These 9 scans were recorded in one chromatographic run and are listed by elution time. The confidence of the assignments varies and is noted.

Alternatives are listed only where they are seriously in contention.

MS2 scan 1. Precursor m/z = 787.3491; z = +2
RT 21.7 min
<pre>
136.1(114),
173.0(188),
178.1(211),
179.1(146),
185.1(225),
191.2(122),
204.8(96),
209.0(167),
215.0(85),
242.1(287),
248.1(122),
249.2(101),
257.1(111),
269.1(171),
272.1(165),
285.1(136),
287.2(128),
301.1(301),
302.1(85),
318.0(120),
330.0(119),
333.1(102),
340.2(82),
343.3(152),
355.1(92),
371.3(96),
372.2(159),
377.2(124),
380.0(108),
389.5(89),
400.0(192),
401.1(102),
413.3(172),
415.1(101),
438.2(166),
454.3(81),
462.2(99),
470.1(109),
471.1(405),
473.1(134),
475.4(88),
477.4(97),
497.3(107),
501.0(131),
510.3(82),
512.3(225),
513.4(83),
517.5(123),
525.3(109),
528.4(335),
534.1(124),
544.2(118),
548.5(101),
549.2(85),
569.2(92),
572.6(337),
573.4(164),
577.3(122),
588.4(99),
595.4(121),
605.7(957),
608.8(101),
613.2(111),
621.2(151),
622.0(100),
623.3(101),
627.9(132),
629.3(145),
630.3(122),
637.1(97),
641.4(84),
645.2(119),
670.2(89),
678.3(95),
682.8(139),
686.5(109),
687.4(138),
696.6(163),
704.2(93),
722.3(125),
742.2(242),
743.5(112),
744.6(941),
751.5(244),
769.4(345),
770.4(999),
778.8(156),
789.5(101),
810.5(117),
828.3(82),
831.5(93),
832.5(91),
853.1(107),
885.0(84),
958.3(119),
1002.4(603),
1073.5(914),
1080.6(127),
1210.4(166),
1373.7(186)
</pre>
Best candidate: TVYHAEEVQC[+57.0215]DGR[+10.0083]
Certainty: 0.99
Calculated monoisotopic mass: 1572.6866 Da; Precursor error: -1.9 ppm; Share of listed intensity explained: 31%; Cleavages seen: 8 of 12
Matched peaks: 136.1 [imm Y], 173.0 [a2+], 185.1 [y1+], 242.1 [y2+], 340.2 [y3-NH3+], 528.4 [y9-H2O++], 572.6 [b5+], 605.7 [y10++], 645.2 [y5+], 744.6 [y6+], 1002.4 [y8+], 1073.5 [y9+], 1210.4 [y10+], 1373.7 [y11+]

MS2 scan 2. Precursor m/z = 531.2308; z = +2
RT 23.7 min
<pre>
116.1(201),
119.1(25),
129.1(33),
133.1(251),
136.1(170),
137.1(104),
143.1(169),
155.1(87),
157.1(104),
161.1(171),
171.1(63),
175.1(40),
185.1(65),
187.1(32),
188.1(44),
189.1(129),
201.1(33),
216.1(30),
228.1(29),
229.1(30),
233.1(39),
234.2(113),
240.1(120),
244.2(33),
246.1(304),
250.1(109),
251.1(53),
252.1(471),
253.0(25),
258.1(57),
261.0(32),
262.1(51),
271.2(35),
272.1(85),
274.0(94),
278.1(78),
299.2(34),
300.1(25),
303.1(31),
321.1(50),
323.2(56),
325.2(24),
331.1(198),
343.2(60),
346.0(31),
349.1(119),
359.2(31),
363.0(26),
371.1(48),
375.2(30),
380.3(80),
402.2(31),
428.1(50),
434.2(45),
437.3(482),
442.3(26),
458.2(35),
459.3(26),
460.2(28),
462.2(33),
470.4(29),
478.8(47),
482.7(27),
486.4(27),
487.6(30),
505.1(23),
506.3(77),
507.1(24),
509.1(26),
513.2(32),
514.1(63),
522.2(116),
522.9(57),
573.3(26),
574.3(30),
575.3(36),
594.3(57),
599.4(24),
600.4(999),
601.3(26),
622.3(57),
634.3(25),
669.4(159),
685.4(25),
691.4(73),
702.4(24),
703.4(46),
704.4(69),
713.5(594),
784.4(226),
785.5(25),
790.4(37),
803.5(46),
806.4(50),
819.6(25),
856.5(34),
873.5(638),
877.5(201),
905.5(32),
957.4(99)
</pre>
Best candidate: NYDYYASR[+10.0083]
Certainty: 0.80
Matched peaks: 136.1 [imm Y], 185.1 [y1+], 250.1 [a2+], 261.0 [b2-NH3+], 272.1 [y2+], 278.1 [b2+], 325.2 [y3-H2O+], 343.2 [y3+], 375.2 [b3-H2O+], 506.3 [y4+], 507.1 [y4+ isotope], 522.2 [precursor-H2O++], 669.4 [y5+], 784.4 [y6+], 785.5 [y6+ isotope], 790.4 [b6+], 877.5 [b7+]

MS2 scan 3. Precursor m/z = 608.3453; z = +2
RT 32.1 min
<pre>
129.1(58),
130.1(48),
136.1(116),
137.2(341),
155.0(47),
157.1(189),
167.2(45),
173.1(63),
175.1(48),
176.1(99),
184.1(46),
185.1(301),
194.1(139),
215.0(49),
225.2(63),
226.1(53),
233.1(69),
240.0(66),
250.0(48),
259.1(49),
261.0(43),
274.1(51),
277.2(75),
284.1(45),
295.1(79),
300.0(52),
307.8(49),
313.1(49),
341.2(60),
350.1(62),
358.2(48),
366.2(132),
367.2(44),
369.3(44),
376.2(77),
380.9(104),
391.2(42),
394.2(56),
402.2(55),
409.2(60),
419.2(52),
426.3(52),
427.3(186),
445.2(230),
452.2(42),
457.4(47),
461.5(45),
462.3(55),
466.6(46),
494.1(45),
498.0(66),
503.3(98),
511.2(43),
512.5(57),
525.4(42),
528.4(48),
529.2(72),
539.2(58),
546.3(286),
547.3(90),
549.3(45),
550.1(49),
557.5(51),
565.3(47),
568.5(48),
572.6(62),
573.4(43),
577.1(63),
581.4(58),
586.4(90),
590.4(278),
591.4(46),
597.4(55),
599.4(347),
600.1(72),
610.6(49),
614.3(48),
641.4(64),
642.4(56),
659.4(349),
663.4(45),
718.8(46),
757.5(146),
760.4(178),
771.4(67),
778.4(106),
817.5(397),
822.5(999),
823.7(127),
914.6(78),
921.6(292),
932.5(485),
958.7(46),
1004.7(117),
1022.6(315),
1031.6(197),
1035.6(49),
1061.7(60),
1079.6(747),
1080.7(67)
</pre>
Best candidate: K[+8.0142]GTVYLTPYR[+10.0083]
Certainty: 0.99
Calculated monoisotopic mass: 1214.6778 Da; Precursor error: -1.5 ppm; Share of listed intensity explained: 50%; Cleavages seen: 8 of 9
Matched peaks: 136.1 [imm Y], 167.2 [y1-H2O+], 176.1 [b2-H2O+], 185.1 [y1+], 194.1 [b2+], 277.2 [b3-H2O+], 295.1 [b3+], 366.2 [a4+], 376.2 [b4-H2O+], 394.2 [b4+], 427.3 [y3-H2O+], 445.2 [y3+], 528.4 [y4-H2O+], 539.2 [b5-H2O+], 546.3 [y4+], 547.3 [y4+ isotope], 557.5 [b5+], 599.4 [precursor-H2O++], 641.4 [y5-H2O+], 659.4 [y5+], 771.4 [b7+], 822.5 [y6+], 921.6 [y7+], 1004.7 [y8-H2O+], 1022.6 [y8+], 1031.6 [b9+], 1061.7 [y9-H2O+], 1079.6 [y9+], 1080.7 [y9+ isotope]

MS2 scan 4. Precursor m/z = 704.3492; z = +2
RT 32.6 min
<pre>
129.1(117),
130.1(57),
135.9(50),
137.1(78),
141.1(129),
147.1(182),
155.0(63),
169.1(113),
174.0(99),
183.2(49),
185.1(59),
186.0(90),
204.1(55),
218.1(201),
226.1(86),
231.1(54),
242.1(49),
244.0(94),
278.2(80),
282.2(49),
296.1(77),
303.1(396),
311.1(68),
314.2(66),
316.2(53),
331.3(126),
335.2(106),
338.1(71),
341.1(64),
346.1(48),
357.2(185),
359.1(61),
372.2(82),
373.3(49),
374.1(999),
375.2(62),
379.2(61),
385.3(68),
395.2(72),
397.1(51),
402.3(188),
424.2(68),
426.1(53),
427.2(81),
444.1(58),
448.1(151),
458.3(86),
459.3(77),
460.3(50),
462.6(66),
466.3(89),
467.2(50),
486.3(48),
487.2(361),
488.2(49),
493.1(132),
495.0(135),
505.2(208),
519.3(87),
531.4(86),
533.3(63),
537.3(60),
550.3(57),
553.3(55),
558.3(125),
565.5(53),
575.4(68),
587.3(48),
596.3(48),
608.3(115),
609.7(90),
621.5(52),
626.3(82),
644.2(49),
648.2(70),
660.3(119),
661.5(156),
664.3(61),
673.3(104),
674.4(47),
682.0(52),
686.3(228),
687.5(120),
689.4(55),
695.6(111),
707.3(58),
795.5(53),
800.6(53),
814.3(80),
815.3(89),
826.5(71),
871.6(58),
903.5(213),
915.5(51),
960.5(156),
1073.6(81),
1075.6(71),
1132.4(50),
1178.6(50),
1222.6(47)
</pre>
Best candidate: [+57.0215]-KFGDPVVQSDMK
Certainty: 0.70
Matched peaks: 129.1 [y1-H2O+], 147.1 [y1+], 186.0 [b1+], 278.2 [y2+], 316.2 [b2-NH3+], 372.2 [b3-H2O+], 487.2 [b4-H2O+], 505.2 [b4+], 608.3 [y5+], 689.4 [y6-H2O+], 695.6 [precursor-H2O++], 707.3 [y6+], 800.6 [b7+], 903.5 [y8+], 1075.6 [y10+], 1222.6 [y11+]

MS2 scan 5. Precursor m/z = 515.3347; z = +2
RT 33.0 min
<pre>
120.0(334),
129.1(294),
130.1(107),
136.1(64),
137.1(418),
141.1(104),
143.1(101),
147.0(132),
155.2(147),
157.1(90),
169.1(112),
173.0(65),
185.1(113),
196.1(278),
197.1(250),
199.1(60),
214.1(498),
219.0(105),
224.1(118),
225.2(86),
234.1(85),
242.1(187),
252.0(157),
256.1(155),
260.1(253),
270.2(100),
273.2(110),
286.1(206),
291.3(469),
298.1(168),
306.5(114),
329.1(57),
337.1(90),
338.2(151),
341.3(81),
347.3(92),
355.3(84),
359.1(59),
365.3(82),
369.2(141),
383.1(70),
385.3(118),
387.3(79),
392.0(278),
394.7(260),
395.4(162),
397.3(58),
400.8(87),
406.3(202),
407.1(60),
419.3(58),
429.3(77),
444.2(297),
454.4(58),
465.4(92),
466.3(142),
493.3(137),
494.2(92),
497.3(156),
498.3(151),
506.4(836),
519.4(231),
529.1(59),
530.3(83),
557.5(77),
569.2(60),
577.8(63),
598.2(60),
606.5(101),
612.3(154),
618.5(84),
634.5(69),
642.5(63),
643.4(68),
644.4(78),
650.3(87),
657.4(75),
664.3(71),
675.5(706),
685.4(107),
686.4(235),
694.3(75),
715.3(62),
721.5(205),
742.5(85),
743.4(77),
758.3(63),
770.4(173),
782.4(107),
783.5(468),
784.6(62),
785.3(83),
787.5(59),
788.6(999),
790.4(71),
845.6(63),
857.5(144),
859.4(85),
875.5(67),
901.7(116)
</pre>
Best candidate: QILGVIDK[+8.0142]K[+8.0142]
Certainty: 0.99
Calculated monoisotopic mass: 1028.6565 Da; Precursor error: -1.6 ppm; Share of listed intensity explained: 39%; Cleavages seen: 8 of 8
Matched peaks: 137.1 [y1-H2O+], 155.2 [y1+], 214.1 [a2+], 224.1 [b2-H2O+], 242.1 [b2+], 291.3 [y2+], 337.1 [b3-H2O+], 338.2 [b3-NH3+], 355.3 [b3+], 406.3 [y3+], 407.1 [y3+ isotope], 506.4 [precursor-H2O++], 519.4 [y4+], 606.5 [b6-H2O+], 618.5 [y5+], 657.4 [y6-H2O+], 675.5 [y6+], 721.5 [b7-H2O+], 788.6 [y7+], 857.5 [b8-H2O+], 875.5 [b8+], 901.7 [y8+]

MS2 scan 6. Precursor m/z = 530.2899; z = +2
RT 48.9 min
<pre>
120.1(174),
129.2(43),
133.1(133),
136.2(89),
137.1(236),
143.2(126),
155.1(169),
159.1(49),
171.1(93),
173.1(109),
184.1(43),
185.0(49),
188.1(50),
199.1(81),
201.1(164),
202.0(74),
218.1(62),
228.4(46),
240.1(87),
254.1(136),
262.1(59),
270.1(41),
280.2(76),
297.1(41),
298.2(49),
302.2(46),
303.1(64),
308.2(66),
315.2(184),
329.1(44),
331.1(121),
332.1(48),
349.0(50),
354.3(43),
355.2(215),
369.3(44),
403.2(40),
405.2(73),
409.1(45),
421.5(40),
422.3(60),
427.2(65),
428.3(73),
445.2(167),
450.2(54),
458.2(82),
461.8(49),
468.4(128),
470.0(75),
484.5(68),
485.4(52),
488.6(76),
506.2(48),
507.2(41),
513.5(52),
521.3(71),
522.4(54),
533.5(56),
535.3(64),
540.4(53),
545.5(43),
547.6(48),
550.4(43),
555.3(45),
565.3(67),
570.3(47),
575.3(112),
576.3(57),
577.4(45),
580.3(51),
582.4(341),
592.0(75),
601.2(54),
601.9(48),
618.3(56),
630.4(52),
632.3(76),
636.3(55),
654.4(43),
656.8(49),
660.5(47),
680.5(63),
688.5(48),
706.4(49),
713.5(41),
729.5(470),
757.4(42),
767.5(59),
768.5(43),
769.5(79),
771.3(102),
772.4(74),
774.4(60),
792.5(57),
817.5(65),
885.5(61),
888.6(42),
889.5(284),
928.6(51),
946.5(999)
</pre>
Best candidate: LGC[+57.0215]FNLTVK[+8.0142]
Certainty: 0.99
Calculated monoisotopic mass: 1058.5674 Da; Precursor error: -2.0 ppm; Share of listed intensity explained: 42%; Cleavages seen: 8 of 8
Matched peaks: 120.1 [imm F], 137.1 [y1-H2O+], 143.2 [a2+], 155.1 [y1+], 171.1 [b2+], 254.1 [y2+], 303.1 [a3+], 331.1 [b3+], 355.2 [y3+], 445.2 [y7++], 468.4 [y4+], 565.3 [y5-NH3+], 582.4 [y5+], 729.5 [y6+], 889.5 [y7+], 946.5 [y8+]

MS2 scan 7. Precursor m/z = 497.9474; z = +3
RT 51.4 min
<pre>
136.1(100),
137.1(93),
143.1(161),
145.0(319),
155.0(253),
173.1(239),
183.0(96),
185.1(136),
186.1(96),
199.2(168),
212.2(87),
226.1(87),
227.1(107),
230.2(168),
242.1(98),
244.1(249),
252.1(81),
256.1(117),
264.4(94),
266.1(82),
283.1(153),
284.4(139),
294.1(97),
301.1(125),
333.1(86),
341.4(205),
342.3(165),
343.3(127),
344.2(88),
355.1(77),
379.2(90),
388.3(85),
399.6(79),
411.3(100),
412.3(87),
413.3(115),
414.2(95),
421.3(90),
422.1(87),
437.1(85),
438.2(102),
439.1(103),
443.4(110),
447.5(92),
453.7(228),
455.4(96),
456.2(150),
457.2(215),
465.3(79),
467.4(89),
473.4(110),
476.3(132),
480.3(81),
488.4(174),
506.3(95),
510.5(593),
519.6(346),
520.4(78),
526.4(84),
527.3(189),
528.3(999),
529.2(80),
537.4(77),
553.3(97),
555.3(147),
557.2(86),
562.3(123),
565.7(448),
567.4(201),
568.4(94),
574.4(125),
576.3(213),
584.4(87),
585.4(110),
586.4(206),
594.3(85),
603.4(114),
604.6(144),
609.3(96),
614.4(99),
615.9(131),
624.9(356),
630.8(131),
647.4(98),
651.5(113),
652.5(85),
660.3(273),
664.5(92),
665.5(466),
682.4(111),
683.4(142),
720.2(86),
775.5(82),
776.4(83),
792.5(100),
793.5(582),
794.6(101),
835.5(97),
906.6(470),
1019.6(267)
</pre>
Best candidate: ATATQLLQHPFVR[+10.0083]
Certainty: 0.99
Calculated monoisotopic mass: 1490.8233 Da; Precursor error: -2.0 ppm; Share of listed intensity explained: 36%; Cleavages seen: 8 of 12
Matched peaks: 145.0 [a2+], 173.1 [b2+], 226.1 [b3-H2O+], 244.1 [b3+], 456.2 [b5-NH3+], 510.5 [y8++], 528.3 [y4+], 529.2 [y4+ isotope], 574.4 [y9++], 586.4 [b6+], 624.9 [y10++], 647.4 [y5-H2O+], 660.3 [y11++], 665.5 [y5+], 793.5 [y6+], 794.6 [y6+ isotope], 906.6 [y7+], 1019.6 [y8+]

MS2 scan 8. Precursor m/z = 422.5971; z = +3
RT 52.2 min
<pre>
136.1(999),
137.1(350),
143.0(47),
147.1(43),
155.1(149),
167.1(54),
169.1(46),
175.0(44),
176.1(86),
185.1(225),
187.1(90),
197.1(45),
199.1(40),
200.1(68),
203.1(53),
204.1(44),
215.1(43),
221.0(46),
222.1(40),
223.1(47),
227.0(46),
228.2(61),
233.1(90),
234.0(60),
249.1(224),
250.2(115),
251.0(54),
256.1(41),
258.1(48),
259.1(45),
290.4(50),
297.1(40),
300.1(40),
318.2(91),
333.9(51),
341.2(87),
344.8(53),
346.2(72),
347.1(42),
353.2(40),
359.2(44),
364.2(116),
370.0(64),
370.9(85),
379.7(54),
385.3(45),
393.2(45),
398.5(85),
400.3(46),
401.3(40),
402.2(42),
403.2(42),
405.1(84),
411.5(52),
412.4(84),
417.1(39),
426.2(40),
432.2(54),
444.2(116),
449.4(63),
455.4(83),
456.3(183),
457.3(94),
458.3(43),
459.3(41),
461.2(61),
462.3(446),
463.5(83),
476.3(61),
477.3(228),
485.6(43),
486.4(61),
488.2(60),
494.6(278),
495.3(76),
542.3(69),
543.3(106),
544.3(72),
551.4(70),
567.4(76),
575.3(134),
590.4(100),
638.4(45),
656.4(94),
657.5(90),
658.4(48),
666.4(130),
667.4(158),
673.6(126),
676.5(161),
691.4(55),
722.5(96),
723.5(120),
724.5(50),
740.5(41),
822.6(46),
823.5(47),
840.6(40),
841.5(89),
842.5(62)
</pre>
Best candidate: K[+8.0142]NILLTIGSYK[+8.0142]
Certainty: 0.99
Calculated monoisotopic mass: 1264.7726 Da; Precursor error: -2.4 ppm; Share of listed intensity explained: 31%; Cleavages seen: 8 of 10
Matched peaks: 136.1 [imm Y], 155.1 [y1+], 223.1 [a2+], 233.1 [b2-H2O+], 318.2 [y2+], 364.2 [b3+], 405.1 [y3+], 444.2 [y4-H2O+], 462.3 [y4+], 477.3 [b4+], 575.3 [y5+], 590.4 [b5+], 676.5 [y6+], 691.4 [b6+]

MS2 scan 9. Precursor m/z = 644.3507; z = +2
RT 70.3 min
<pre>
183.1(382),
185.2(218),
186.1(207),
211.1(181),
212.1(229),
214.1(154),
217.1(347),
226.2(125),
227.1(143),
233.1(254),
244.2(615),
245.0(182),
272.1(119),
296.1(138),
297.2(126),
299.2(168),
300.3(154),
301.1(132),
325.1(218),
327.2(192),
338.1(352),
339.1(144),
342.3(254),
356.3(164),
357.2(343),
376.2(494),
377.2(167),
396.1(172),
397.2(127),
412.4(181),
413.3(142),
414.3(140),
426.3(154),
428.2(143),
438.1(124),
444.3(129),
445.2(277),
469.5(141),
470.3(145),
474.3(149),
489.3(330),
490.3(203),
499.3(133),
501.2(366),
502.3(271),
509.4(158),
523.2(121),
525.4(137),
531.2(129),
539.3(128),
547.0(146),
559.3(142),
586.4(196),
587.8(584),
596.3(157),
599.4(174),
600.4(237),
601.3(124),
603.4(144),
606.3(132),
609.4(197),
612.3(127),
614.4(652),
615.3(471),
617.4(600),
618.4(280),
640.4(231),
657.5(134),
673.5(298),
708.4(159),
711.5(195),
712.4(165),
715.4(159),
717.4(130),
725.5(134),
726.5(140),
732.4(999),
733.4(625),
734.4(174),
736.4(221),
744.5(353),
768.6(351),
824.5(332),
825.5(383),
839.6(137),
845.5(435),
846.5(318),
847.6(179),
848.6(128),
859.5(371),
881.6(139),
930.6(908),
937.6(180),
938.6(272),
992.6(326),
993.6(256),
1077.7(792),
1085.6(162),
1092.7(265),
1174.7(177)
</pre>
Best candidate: IPFADALDLFR[+10.0083]
Certainty: 0.99
Calculated monoisotopic mass: 1286.6898 Da; Precursor error: -2.3 ppm; Share of listed intensity explained: 21%; Cleavages seen: 8 of 10
Matched peaks: 183.1 [a2+], 185.2 [y1+], 211.1 [b2+], 445.2 [y3+], 539.3 [y9++], 587.8 [y10++], 673.5 [y5+], 726.5 [y6-H2O+], 744.5 [y6+], 859.5 [y7+], 930.6 [y8+], 938.6 [b9-H2O+], 1077.7 [y9+], 1085.6 [b10-H2O+], 1174.7 [y10+]

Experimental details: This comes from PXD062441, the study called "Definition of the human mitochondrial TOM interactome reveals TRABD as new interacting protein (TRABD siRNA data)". Sample from Homo sapiens. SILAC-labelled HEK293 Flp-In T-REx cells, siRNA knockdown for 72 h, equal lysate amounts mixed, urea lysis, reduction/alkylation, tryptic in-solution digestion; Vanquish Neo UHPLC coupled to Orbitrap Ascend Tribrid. Sample conditions: strain: HEK293 Flp-In T-REx; material: whole cell lysate; medium: SILAC DMEM high glucose with 10% dialyzed FBS; time: 72 h after siRNA transfection; silac mix: TRABD siRNA versus non-targeting siRNA. Proteins were cut into peptides with trypsin. MS2 spectra: HCD, acquired on Orbitrap Ascend. Expect fragment mass errors of up to 0.5 m/z.